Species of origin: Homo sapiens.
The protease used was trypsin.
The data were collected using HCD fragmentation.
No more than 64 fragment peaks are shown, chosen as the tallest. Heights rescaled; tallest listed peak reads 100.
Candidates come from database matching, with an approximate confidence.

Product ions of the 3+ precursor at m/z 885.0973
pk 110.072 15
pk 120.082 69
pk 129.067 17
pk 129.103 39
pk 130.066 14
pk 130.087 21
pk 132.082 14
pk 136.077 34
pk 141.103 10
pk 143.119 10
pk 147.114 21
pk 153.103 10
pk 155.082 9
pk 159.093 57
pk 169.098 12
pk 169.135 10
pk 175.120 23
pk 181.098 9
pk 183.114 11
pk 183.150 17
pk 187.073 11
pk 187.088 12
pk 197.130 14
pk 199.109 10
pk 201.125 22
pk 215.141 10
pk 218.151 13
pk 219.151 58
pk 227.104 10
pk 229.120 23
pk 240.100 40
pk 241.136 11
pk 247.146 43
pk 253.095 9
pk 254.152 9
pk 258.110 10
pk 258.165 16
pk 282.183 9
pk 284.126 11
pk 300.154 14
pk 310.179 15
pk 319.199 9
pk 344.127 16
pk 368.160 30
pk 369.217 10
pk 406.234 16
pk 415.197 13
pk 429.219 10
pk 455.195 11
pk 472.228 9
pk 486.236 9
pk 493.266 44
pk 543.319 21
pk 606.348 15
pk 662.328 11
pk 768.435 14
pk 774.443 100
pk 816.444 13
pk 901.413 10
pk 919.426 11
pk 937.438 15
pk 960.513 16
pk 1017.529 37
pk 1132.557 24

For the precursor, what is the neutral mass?
2652.270 Da; that is (m/z − 1.00728) times 3.

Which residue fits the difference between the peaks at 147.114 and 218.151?
The spacing comes out at 71.037. That corresponds to alanine (A), residue mass 71.037.

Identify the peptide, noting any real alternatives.
EQQSSYTLWVEAVDGGEPALSSTAK
Probability correct: 99%

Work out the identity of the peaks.
y1: 147.114
y2: 218.151
y3: 319.199
y4: 406.234
y5: 493.266
y6: 606.348
y8: 774.443
y10: 960.513
y11: 1017.529
y12: 1132.557
b2: 258.110
b8: 937.438
y1-H2O: 129.103
y1-NH3: 130.087
y2-NH3: 201.125
b2-H2O: 240.100
b3-H2O: 368.160
b4-H2O: 455.195
b8-H2O: 919.426
internal PA-CO: 141.103
internal PA: 169.098
internal GE: 187.073
internal TL-H2O: 197.130
internal EP-CO: 199.109
internal TL: 215.141
internal EP: 227.104
internal VE: 229.120
internal PAL: 282.183
internal GEP: 284.126
internal PALS: 369.217
internal WVEA: 486.236
imm(Y): 136.077
imm(W): 159.093

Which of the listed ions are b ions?
b2 and b8.

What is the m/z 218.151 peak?
m/z 218.151: y2, the last 2 residues (AK), charge 1+.